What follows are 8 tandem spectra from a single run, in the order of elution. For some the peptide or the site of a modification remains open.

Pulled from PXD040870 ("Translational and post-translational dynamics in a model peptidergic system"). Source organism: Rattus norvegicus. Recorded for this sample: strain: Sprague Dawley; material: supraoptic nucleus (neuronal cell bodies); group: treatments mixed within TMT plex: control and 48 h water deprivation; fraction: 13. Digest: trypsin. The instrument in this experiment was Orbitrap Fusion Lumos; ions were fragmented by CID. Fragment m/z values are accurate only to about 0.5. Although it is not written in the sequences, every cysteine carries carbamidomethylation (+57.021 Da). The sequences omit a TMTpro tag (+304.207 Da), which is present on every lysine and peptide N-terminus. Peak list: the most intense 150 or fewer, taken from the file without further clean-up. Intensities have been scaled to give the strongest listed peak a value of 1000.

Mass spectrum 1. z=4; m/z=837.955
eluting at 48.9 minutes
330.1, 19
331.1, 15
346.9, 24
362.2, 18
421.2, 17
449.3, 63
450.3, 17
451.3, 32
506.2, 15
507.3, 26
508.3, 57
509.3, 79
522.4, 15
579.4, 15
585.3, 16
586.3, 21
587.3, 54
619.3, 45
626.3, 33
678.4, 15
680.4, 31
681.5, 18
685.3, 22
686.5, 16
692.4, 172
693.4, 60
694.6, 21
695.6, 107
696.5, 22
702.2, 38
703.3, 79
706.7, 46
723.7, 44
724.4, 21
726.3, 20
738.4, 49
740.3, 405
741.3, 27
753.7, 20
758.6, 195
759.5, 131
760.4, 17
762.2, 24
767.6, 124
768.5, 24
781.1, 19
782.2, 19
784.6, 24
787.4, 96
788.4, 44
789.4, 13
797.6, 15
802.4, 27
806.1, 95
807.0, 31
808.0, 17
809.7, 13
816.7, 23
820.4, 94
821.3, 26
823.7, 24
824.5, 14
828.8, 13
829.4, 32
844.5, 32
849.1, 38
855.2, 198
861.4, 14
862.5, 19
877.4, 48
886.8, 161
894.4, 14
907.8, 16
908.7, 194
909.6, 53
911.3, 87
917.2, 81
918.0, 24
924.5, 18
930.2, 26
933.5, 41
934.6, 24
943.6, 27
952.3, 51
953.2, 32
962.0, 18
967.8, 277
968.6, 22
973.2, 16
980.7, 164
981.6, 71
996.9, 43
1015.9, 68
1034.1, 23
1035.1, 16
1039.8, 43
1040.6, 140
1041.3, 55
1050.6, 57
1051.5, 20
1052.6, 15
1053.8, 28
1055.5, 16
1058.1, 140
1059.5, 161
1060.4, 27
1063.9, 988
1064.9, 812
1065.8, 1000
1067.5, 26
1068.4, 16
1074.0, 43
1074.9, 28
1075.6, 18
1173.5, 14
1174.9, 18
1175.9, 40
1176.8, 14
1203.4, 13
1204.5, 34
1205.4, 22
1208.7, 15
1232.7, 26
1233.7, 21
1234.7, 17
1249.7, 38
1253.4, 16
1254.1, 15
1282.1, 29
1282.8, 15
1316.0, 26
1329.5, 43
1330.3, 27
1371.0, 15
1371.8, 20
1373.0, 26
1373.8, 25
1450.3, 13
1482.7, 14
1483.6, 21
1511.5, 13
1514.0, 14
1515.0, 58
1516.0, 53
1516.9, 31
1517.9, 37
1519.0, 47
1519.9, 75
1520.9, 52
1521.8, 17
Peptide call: GSP(+15.99)GPAGP(+15.99)KGSP(+15.99)GEAGRP(+15.99)GEAGLP(+15.99)GAK (confidence 70%) / another sequence or form (confidence 30%)
Matched peaks:
451.3,y1
692.4,y4
933.5,y7
1232.7,y10
908.7,y16(2+)
980.7,y18(2+)
855.2,y21(3+)
911.3,y23(3+)
967.8,y25(3+)
449.3,b2
619.3,b4
787.4,b6
695.6,b9(2+)
767.6,b11(2+)
917.2,b14(2+)
1059.5,b17(2+)
806.1,b20(3+)
886.8,b23(3+)
758.6,b11-H2O(2+) or y13(2+)
450.3,b2 M+1
693.4,y4 M+1
788.4,b6 M+1
934.6,y7 M+1
1233.7,y10 M+1

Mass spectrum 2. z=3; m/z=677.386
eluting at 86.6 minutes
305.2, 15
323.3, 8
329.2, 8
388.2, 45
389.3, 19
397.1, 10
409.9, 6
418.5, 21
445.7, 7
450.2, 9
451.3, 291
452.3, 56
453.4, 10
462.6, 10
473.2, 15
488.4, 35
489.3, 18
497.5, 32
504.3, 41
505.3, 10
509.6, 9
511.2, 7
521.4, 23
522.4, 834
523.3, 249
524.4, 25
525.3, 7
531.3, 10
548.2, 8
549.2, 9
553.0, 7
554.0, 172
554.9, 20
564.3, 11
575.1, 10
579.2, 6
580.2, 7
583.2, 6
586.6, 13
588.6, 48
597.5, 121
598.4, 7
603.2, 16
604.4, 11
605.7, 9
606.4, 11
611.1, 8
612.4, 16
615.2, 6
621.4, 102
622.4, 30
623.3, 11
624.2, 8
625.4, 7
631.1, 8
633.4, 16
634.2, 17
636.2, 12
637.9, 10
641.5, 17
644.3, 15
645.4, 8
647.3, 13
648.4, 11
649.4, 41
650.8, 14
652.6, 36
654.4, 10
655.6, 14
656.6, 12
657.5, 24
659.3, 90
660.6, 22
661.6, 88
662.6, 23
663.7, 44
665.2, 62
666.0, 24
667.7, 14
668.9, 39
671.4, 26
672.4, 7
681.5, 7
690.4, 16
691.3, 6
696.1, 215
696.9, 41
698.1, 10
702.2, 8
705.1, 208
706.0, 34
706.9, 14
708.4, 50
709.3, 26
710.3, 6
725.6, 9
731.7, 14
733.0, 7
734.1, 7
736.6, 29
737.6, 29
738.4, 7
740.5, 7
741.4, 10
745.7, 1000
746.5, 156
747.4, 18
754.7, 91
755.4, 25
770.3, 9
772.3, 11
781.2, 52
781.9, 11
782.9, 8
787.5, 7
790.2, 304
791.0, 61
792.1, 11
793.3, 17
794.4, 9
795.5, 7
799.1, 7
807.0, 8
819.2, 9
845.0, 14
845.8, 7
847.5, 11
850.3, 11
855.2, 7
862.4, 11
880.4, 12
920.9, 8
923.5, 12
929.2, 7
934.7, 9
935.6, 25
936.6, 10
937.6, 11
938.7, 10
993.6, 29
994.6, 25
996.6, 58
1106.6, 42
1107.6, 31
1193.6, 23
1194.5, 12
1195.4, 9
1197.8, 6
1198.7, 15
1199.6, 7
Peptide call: RMENSLASGVASAK isolated at M+1 (confidence 50%) / another sequence or form (confidence 50%)
Matched peaks:
451.3,y1
522.4,y2
1106.6,b7
554.0,b7(2+)
1193.6,b8
597.5,b8(2+)
754.7,b12(2+)
790.2,b13(2+)
504.3,y2-H2O
745.7,b12-H2O(2+)
452.3,y1 M+1
505.3,y2-H2O M+1
523.3,y2 M+1
1194.5,b8 M+1

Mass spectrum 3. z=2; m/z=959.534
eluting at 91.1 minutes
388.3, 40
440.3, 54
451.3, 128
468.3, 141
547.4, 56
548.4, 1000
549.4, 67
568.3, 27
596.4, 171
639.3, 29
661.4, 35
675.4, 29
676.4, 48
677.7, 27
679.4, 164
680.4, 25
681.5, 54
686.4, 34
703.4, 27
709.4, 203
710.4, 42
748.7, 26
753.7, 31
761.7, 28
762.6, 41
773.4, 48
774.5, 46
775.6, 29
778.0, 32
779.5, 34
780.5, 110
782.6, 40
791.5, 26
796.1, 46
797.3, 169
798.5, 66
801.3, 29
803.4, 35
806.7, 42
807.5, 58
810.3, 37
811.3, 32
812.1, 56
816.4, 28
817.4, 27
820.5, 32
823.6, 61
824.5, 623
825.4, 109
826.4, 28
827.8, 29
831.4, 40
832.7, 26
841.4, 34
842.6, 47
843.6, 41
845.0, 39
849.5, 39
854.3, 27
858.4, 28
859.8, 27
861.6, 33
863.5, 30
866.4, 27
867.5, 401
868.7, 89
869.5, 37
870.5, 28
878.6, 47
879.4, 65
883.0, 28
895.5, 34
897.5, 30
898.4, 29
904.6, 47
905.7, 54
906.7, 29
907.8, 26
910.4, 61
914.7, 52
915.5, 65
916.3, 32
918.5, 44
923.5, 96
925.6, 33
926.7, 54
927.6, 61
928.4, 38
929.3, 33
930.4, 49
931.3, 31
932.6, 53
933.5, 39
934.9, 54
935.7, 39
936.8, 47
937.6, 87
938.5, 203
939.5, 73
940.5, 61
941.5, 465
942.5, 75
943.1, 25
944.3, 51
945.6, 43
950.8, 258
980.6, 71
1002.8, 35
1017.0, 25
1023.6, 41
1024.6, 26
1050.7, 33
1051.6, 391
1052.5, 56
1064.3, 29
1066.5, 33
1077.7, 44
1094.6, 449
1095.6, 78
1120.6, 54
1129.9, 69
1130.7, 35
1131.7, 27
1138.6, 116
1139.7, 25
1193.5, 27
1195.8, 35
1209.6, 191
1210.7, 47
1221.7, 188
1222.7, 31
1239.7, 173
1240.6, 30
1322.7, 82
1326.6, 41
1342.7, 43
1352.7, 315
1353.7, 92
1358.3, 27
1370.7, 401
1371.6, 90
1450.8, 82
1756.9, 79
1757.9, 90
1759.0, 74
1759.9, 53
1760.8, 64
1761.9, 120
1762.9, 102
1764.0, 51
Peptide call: YQIN(+0.98)NISTMPK (confidence 98%)
Matched peaks:
451.3,y1
548.4,y2
679.4,y3
780.5,y4
867.5,y5
980.6,y6
1094.6,y7
1209.6,y8
1322.7,y9
1450.8,y10
468.3,b1
596.4,b2
709.4,b3
824.5,b4
938.5,b5
1051.6,b6
1138.6,b7
1239.7,b8
1370.7,b9
661.4,y3-H2O
849.5,y5-H2O
807.5,b4-NH3
1120.6,b7-H2O
1221.7,b8-H2O
1352.7,b9-H2O
440.3,a1
568.3,a2
681.5,a3
950.8,parent-H2O(2+)
549.4,y2 M+1
680.4,y3 M+1
710.4,b3 M+1
825.4,b4 M+1
868.7,y5 M+1
939.5,b5 M+1
1052.5,b6 M+1
1095.6,y7 M+1
1139.7,b7 M+1
1210.7,y8 M+1
1222.7,b8-H2O M+1
1240.6,b8 M+1
1371.6,b9 M+1

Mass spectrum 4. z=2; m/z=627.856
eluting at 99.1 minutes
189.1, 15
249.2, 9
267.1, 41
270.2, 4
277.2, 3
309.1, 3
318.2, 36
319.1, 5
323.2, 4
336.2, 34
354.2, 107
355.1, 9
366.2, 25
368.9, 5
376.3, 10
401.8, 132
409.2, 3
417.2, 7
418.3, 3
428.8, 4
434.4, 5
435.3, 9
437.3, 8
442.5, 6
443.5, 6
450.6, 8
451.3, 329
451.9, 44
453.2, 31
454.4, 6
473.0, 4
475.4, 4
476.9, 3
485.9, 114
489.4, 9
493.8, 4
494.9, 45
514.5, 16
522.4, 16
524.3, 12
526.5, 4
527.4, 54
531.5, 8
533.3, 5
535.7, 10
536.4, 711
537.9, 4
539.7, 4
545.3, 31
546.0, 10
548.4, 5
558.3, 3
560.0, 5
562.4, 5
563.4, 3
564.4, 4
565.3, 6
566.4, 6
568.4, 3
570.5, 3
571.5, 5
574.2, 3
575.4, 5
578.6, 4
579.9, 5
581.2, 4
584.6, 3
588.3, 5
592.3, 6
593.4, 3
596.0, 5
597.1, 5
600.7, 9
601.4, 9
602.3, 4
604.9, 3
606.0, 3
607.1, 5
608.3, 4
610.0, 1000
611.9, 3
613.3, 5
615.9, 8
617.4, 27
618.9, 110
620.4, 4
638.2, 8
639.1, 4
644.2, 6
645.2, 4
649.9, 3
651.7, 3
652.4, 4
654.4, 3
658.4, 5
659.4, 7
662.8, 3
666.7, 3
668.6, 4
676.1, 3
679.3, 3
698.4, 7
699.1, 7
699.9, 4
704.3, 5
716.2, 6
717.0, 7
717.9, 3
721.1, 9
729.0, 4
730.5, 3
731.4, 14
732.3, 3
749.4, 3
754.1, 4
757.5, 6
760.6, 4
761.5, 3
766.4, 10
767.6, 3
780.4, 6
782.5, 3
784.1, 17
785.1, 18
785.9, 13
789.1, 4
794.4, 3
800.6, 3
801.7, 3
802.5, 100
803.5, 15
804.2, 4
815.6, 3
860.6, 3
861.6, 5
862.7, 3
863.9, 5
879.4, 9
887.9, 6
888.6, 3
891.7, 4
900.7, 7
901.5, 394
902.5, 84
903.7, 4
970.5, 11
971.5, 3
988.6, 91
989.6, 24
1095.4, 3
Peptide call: ALQNAVSTF (confidence 99%)
Matched peaks:
267.1,y2
354.2,y3
453.2,y4
617.4,b3
802.5,b5
901.5,b6
988.6,b7
336.2,y3-H2O
618.9,parent-H2O(2+)
355.1,y3 M+1
454.4,y4 M+1
803.5,b5 M+1
902.5,b6 M+1
989.6,b7 M+1

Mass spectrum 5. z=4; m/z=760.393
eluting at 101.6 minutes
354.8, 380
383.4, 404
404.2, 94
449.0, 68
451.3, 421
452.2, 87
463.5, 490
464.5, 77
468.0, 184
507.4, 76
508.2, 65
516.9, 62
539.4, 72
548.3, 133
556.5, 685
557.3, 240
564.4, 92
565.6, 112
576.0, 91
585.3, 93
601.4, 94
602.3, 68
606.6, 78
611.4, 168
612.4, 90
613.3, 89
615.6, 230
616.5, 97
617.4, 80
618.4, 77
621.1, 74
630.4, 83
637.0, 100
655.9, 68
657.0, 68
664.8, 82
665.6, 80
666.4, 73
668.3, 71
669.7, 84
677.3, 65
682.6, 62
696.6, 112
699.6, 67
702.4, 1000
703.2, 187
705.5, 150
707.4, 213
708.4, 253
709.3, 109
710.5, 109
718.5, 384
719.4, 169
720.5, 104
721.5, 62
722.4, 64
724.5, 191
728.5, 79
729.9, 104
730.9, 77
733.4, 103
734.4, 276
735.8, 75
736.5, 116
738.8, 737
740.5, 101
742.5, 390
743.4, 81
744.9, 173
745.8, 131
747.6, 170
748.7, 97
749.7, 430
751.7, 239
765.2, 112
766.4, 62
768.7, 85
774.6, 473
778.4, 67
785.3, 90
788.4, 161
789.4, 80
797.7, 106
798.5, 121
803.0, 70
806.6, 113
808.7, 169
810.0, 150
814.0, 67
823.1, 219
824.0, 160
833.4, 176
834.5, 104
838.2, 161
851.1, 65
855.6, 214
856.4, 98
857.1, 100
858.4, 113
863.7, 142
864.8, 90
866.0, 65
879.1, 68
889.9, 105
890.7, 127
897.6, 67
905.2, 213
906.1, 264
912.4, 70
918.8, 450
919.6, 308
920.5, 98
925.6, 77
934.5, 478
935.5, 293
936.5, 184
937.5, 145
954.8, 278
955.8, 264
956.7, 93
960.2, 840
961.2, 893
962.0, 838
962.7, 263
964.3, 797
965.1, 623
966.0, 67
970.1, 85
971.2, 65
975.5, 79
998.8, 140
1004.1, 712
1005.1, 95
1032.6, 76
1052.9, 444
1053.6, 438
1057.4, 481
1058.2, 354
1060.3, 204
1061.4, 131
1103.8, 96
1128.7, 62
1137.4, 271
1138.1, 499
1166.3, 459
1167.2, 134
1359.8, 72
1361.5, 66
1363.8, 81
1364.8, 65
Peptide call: VVN(+0.98)SETPVVVDFHAQWCGPCK (confidence 60%) / VVNSETPVVVDFHAQWCGPCK isolated at M+1 (confidence 15%) / VVNSETPVVVDFHAQ(+0.98)WCGPCK (confidence 15%)
Matched peaks, assuming the first:
451.3,y1
611.4,y2
708.4,y3
354.8,y3(2+)
765.2,y4
383.4,y4(2+)
925.6,y5
463.5,y5(2+)
556.5,y6(2+)
855.6,y11(2+)
905.2,y12(2+)
954.8,y13(2+)
1004.1,y14(2+)
1052.9,y15(2+)
702.4,y15(3+)
404.2,b1
705.5,b4
1032.6,b7
964.3,b15(2+)
1057.4,b16(2+)
1166.3,b18(2+)
601.4,b3-NH3
452.2,y1 M+1
612.4,y2 M+1
709.3,y3 M+1
766.4,y4 M+1

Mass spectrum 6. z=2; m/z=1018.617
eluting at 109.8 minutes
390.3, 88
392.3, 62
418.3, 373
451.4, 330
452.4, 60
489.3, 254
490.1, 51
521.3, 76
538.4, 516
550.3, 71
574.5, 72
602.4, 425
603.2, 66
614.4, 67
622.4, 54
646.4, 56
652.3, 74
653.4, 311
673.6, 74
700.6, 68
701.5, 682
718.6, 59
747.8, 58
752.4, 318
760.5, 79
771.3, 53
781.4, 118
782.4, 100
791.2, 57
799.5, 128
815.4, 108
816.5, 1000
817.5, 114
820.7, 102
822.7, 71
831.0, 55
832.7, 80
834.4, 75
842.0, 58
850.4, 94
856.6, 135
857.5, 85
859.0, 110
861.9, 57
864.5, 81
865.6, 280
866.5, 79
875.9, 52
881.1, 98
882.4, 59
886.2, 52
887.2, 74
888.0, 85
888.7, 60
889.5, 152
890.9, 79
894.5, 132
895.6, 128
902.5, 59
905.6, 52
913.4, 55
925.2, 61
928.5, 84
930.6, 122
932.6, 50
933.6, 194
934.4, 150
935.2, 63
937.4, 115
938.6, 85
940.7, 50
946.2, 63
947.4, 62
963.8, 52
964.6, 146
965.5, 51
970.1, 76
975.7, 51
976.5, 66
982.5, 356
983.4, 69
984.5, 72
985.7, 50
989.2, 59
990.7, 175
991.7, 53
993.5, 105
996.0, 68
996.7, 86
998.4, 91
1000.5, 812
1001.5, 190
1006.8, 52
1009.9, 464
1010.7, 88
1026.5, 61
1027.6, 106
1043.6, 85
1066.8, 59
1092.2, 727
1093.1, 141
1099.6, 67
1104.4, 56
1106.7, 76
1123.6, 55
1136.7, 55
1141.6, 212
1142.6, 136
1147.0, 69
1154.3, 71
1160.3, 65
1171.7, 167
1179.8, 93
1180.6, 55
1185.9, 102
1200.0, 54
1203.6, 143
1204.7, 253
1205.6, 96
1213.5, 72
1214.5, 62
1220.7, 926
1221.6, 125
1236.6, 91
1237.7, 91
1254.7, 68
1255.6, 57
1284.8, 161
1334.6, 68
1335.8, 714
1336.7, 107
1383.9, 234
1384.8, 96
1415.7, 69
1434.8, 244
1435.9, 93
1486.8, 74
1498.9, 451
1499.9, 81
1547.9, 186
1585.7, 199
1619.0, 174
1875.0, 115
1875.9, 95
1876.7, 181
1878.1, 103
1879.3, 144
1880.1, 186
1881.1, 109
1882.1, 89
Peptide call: LALVN(+0.98)NLQIVDSK (confidence 90%) / LALVNN(+0.98)LQIVDSK (confidence 5%)
Positional isomers that this scan does not fully resolve.
Matched peaks, assuming the first:
451.4,y1
538.4,y2
653.4,y3
752.4,y4
865.6,y5
993.5,y6
1106.7,y7
1220.7,y8
1335.8,y9
1434.8,y10
1547.9,y11
1619.0,y12
418.3,b1
489.3,b2
602.4,b3
701.5,b4
816.5,b5
930.6,b6
1043.6,b7
1171.7,b8
1284.8,b9
1383.9,b10
1498.9,b11
521.3,y2-NH3
975.7,y6-H2O
976.5,y6-NH3
799.5,b5-NH3
913.4,b6-NH3
390.3,a1
574.5,a3
902.5,a6
1009.9,parent-H2O(2+)
452.4,y1 M+1
817.5,b5 M+1
866.5,y5 M+1
1221.6,y8 M+1
1336.7,y9 M+1
1384.8,b10 M+1
1435.9,y10 M+1
1499.9,b11 M+1

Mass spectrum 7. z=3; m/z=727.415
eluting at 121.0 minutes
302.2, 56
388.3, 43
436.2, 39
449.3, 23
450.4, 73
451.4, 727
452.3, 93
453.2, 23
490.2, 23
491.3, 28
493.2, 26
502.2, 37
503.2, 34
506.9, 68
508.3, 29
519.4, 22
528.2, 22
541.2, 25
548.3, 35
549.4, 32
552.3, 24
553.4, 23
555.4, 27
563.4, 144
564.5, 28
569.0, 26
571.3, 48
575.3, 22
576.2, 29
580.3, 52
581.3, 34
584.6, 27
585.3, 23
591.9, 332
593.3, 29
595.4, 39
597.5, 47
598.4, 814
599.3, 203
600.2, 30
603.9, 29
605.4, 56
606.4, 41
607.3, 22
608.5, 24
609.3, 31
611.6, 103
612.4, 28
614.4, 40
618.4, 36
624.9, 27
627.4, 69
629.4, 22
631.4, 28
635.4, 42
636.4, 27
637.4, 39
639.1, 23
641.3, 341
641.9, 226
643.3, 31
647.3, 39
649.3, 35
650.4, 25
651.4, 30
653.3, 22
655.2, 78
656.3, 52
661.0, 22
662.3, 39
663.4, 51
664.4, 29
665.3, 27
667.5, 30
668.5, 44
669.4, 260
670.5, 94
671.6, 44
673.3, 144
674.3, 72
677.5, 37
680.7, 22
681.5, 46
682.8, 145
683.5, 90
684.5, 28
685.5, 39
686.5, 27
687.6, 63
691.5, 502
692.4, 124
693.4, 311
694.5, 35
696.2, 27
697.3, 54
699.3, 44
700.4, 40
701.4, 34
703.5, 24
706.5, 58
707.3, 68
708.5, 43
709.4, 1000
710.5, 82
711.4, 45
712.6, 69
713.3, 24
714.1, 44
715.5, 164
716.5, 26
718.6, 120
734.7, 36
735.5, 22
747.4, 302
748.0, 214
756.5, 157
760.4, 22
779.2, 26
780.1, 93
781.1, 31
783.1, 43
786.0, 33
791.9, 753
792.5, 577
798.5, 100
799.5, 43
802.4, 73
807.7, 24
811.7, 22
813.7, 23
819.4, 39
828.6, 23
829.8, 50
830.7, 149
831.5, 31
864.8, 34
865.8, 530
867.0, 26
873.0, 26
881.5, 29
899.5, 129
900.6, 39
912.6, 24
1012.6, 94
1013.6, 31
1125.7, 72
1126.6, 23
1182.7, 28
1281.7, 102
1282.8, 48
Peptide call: MGPPDPILGVTEAFK (confidence 99%)
Matched peaks:
451.4,y1
598.4,y2
669.4,y3
798.5,y4
899.5,y5
747.4,y11(2+)
436.2,b1
493.2,b2
802.4,b5
1012.6,b7
1125.7,b8
563.4,b8(2+)
1182.7,b9
591.9,b9(2+)
756.5,b12(2+)
791.9,b13(2+)
865.8,b14(2+)
641.3,b10(2+) or y9(2+)
1281.7,b10 or y9
452.3,y1 M+1
599.3,y2 M+1
670.5,y3 M+1
799.5,y4 M+1
900.6,y5 M+1
1013.6,b7 M+1
1126.6,b8 M+1

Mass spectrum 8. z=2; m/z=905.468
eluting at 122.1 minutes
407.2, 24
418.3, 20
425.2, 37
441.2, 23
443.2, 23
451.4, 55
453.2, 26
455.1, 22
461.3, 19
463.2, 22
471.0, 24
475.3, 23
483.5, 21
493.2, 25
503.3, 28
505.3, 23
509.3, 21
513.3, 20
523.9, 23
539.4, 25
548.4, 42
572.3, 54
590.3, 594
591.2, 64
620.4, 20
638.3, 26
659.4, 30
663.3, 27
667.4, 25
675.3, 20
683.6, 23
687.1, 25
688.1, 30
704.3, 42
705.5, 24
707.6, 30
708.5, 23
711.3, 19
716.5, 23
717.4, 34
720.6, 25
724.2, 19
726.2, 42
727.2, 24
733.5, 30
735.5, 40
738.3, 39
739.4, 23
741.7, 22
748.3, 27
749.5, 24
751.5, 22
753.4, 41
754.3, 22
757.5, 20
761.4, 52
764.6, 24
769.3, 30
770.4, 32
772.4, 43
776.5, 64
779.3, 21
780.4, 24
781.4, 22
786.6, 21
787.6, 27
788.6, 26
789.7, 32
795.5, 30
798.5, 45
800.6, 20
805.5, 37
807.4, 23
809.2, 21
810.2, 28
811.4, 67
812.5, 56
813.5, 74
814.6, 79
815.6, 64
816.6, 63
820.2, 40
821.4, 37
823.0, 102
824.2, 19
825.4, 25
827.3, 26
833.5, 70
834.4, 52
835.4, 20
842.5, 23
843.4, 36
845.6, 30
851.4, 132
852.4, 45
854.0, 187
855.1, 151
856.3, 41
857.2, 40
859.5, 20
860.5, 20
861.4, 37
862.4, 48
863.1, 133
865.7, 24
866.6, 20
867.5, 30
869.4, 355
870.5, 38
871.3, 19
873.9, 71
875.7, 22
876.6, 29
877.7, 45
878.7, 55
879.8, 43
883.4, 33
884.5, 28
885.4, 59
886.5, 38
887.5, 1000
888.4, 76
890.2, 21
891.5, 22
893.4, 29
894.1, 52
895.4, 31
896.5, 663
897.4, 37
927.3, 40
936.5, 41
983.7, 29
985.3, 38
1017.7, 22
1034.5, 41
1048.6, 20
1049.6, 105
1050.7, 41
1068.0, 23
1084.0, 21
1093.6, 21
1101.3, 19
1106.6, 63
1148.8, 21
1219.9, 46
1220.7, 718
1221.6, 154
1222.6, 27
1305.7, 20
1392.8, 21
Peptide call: VVCICLGNPPETF (confidence 99%)
Matched peaks:
493.2,y4
590.3,y5
704.3,y6
761.4,y7
1034.5,y9
503.3,b2
663.3,b3
776.5,b4
936.5,b5
1049.6,b6
1106.6,b7
1220.7,b8
572.3,y5-H2O
896.5,parent-H2O(2+)
591.2,y5 M+1
705.5,y6 M+1
1050.7,b6 M+1
1221.6,b8 M+1